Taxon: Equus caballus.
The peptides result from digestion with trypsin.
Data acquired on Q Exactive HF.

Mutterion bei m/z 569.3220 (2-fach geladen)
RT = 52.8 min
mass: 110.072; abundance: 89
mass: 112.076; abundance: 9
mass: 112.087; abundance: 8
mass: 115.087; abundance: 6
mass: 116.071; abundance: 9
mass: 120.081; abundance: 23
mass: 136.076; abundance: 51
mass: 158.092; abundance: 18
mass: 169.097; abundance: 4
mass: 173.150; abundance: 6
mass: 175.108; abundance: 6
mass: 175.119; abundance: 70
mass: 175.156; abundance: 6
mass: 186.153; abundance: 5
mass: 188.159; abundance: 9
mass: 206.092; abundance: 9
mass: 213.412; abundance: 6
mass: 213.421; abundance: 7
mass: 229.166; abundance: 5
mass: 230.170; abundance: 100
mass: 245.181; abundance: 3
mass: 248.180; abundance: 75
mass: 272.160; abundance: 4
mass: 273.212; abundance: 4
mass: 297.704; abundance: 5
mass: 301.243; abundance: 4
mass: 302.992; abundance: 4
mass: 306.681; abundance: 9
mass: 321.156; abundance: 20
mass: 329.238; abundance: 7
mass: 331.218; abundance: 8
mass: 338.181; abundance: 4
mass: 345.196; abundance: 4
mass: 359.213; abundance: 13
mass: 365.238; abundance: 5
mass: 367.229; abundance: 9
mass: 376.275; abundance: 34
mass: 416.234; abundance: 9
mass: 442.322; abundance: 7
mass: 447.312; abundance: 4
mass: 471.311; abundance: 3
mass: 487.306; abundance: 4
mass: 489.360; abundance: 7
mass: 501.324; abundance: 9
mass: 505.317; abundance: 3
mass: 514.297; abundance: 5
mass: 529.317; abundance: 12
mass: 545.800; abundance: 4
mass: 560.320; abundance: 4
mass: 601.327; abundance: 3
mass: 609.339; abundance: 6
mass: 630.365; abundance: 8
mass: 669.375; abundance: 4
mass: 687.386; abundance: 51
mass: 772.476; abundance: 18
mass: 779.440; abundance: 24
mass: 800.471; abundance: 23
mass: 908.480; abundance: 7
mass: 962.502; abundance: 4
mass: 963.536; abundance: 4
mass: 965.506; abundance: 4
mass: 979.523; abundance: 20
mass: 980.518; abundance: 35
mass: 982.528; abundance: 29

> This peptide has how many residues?
The peptide has 7 residues.

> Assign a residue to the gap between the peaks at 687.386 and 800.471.
Between the peaks lies a gap of 113.085, matching leucine or isoleucine (L/I), for which the residue mass is 113.084.

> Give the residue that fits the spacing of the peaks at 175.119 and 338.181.
The interval measures 163.062 and matches tyrosine (Y), residue mass 163.063.

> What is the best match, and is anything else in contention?
* [TMT6plex]-ELQSLYR - highly likely, 85%
* anything else - less likely, 15%

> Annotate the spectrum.
175.12 y1+, 338.18 y2+, 779.44 y6+, 359.21 b1+, 687.39 b4+, 800.47 b5+, 963.54 b6+, 158.09 y1-NH3+, 321.16 y2-NH3+, 669.38 b4-H2O+, 331.22 a1+, 772.48 a5+, 560.32 precursor-H2O++, 112.09 imm R-NH3, 136.08 imm Y, 230.17 tag ion

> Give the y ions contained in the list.
y1, y2 and y6.

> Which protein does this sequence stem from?
Potassium voltage-gated channel interacting protein 3 (KCNIP3, A0A3Q2I2G0), residues 156 to 162.

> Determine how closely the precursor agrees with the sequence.
-8.6 ppm, based on a calculated m/z of 569.3269.

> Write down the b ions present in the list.
b1, b4, b5 and b6.